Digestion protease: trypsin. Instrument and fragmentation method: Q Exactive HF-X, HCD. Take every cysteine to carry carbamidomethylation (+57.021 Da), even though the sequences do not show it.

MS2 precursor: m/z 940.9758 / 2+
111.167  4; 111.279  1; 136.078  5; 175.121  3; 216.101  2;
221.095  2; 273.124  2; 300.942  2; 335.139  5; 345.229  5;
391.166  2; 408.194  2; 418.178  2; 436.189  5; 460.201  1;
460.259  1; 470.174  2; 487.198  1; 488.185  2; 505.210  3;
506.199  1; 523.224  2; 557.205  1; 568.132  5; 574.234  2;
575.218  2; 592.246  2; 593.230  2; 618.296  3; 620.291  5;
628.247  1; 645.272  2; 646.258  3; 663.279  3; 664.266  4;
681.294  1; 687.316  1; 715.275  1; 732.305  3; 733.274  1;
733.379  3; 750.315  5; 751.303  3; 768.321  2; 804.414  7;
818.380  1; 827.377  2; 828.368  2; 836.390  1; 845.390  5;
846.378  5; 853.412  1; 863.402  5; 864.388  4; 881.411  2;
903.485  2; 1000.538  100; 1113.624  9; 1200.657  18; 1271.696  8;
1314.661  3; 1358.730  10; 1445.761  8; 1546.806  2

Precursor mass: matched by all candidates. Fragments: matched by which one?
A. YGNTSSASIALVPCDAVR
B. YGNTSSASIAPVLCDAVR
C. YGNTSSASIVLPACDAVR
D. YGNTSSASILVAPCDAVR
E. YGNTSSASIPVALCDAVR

The answer is E.

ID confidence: 0.99
Fragment assignments:
m/z 136.078: Imm-Y
m/z 175.121: y1
m/z 216.101: int. NT
m/z 221.095: b2
m/z 273.124: int. GNT
m/z 335.139: b3
m/z 345.229: y3
m/z 408.194: a4
m/z 418.178: b4-H2O
m/z 436.189: b4
m/z 460.259: y4
m/z 505.210: b5-H2O
m/z 506.199: b5-NH3
m/z 523.224: b5
m/z 592.246: b6-H2O
m/z 593.230: b6-NH3
m/z 620.291: y5
m/z 663.279: b7-H2O
m/z 664.266: b7-NH3
m/z 681.294: b7
m/z 733.379: y6
m/z 750.315: b8-H2O
m/z 751.303: b8-NH3
m/z 768.321: b8
m/z 804.414: y7
m/z 853.412: a9
m/z 863.402: b9-H2O
m/z 864.388: b9-NH3
m/z 881.411: b9
m/z 903.485: y8
m/z 1000.538: y9
m/z 1113.624: y10
m/z 1200.657: y11
m/z 1271.696: y12
m/z 1358.730: y13
m/z 1445.761: y14
m/z 1546.806: y15